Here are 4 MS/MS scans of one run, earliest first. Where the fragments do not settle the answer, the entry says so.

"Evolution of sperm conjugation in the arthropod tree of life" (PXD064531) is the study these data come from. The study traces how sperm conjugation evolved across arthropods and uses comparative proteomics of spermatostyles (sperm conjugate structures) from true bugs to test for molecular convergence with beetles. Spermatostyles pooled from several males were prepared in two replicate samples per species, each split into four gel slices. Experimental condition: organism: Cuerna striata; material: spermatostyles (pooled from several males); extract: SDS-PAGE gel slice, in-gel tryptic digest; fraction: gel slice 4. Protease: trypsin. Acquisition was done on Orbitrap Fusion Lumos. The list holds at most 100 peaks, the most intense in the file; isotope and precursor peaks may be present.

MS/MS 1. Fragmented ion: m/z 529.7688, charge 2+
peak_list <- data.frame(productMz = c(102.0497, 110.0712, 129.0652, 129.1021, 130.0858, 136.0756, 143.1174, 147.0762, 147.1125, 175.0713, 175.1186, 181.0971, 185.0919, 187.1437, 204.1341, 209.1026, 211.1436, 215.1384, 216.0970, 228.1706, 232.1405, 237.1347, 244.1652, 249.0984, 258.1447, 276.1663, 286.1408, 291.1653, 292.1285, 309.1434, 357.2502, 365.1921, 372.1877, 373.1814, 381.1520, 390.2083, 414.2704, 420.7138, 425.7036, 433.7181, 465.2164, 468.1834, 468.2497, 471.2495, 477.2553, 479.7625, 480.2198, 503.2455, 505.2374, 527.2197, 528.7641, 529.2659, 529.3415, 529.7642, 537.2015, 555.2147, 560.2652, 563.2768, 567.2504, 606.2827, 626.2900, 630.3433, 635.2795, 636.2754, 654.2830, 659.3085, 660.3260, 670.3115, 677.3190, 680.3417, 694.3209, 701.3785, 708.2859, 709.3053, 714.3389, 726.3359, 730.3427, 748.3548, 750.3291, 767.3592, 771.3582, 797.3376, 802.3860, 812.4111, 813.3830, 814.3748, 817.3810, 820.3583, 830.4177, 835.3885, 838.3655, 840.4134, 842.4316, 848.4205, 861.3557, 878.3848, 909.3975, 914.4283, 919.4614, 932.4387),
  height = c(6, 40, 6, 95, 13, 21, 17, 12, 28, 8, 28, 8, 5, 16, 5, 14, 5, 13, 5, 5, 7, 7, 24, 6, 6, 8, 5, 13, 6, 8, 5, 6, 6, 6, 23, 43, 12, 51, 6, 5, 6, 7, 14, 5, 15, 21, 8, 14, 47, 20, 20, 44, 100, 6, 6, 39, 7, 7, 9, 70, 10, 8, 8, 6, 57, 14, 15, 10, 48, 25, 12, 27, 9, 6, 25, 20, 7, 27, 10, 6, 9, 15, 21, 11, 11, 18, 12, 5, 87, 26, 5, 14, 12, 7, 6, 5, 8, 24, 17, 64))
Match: not identified

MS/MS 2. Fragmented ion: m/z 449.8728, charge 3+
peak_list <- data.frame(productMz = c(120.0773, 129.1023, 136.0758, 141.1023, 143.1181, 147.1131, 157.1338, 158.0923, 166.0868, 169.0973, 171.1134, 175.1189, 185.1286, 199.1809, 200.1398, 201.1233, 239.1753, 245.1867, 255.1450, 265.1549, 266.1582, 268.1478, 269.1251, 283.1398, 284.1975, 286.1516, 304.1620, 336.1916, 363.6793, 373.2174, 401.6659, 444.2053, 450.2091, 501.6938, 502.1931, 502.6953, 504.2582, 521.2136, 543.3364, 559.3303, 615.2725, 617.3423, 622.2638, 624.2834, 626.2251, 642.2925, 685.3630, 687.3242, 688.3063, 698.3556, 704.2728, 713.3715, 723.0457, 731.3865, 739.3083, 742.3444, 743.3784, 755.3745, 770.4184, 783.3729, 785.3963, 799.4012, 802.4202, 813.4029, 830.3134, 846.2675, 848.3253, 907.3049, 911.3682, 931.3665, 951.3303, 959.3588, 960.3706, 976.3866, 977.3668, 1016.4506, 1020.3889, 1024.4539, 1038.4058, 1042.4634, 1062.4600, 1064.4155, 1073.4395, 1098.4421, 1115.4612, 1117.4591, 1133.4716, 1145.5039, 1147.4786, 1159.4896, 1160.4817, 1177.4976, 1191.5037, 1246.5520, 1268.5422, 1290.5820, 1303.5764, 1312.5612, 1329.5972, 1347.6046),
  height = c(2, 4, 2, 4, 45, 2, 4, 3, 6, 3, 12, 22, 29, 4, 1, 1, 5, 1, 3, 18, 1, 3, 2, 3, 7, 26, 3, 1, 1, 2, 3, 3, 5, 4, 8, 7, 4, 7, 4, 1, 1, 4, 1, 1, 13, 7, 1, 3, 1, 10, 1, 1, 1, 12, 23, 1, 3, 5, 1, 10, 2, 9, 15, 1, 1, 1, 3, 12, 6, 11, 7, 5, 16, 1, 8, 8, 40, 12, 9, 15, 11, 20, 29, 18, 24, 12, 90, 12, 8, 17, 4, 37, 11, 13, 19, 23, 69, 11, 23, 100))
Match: GQM(+15.99)YPGYYQPK
Assignment confidence: 0.35
Runners-up: another sequence or form, probability 0.65
Marked peaks:
y(1): 147.1131
y(4)^2+: 268.1478
y(5): 698.3556
y(6): 755.3745
y(10): 1290.5820
b(8): 976.3866
y(1)-H2O: 129.1023
y(9)-NH3: 1145.5039
b(3)-CH4SO: 269.1251
b(8)-NH3: 959.3588
a(2): 158.0923
precursor: 1347.6046
Y immonium: 136.0758

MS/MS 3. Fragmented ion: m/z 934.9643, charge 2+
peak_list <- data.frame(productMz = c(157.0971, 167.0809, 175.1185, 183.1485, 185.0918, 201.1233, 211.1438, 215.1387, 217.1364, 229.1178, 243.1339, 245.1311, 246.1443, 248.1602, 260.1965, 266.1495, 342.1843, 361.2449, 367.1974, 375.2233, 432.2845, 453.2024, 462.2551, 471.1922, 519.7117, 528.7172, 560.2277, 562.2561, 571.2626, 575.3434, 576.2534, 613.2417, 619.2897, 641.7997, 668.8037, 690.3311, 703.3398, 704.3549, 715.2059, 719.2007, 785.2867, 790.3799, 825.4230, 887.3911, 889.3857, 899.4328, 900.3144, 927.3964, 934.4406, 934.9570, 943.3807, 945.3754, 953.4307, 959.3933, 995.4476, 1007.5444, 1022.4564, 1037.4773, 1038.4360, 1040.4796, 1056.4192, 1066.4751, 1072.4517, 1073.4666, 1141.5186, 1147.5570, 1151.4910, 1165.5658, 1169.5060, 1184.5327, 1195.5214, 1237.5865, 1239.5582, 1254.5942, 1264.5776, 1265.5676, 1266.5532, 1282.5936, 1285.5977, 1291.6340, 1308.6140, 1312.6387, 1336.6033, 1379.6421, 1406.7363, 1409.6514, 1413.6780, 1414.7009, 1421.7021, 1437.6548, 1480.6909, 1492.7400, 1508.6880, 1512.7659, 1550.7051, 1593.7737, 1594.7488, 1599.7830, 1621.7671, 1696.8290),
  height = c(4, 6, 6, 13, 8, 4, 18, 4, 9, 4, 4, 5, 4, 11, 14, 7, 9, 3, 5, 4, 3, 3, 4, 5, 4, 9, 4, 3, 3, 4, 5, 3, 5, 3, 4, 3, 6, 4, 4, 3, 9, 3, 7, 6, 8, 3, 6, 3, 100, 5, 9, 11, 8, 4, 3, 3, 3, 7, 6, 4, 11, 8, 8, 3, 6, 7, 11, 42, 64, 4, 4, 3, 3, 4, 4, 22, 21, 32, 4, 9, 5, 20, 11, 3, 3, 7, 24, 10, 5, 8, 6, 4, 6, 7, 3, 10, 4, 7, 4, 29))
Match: none found

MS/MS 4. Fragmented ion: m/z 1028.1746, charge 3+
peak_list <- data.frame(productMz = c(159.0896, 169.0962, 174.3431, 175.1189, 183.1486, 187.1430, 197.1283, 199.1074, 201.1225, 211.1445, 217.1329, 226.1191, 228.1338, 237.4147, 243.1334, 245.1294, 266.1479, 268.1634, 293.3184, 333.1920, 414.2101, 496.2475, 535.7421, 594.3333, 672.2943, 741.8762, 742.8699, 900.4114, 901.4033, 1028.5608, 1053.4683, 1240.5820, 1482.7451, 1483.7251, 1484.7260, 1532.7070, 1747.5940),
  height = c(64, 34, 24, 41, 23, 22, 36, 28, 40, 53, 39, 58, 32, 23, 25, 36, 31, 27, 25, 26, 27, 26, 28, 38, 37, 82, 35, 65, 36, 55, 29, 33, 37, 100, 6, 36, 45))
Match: not identified